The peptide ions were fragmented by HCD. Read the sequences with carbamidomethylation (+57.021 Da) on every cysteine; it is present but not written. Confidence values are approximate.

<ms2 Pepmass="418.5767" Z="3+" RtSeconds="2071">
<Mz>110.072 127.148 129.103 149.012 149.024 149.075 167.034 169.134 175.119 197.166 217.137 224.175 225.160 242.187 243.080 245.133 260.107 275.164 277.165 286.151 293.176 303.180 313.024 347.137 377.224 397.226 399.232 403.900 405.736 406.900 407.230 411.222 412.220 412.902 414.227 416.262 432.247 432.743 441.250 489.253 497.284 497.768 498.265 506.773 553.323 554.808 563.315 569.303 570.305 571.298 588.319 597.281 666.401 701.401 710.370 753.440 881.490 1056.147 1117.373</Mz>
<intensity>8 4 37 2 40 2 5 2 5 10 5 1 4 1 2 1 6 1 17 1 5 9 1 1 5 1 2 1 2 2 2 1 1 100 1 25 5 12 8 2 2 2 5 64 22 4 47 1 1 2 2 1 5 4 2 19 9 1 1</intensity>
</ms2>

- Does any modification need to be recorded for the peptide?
  No modifications to list.

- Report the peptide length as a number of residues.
  Its length is 10 residues.

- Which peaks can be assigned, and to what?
  175.119 → y1
303.180 → y2
416.262 → y3
553.323 → y4
277.165 → y4^2+
666.401 → y5
753.440 → y6
377.224 → y6^2+
881.490 → y7
441.250 → y7^2+
506.773 → y8^2+
563.315 → y9^2+
242.187 → b2
588.319 → b5
701.401 → b6
286.151 → y2-NH3
399.232 → y3-NH3
432.247 → y7-H2O^2+
432.743 → y7-NH3^2+
497.768 → y8-H2O^2+
498.265 → y8-NH3^2+
554.808 → y9-NH3^2+
224.175 → b2-H2O
225.160 → b2-NH3
570.305 → b5-H2O
571.298 → b5-NH3
411.222 → b7-NH3^2+
412.902 → p-NH3^3+
217.137 → int IM-CO
245.133 → int IM
260.107 → int MQ
347.137 → int MQS
110.072 → imm H

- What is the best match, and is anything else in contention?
  KIMQSLHLQR (0.99)

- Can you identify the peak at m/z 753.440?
  Ion: y6. m/z: 753.440. Corresponds to the last 6 residues (SLHLQR), charge 1+.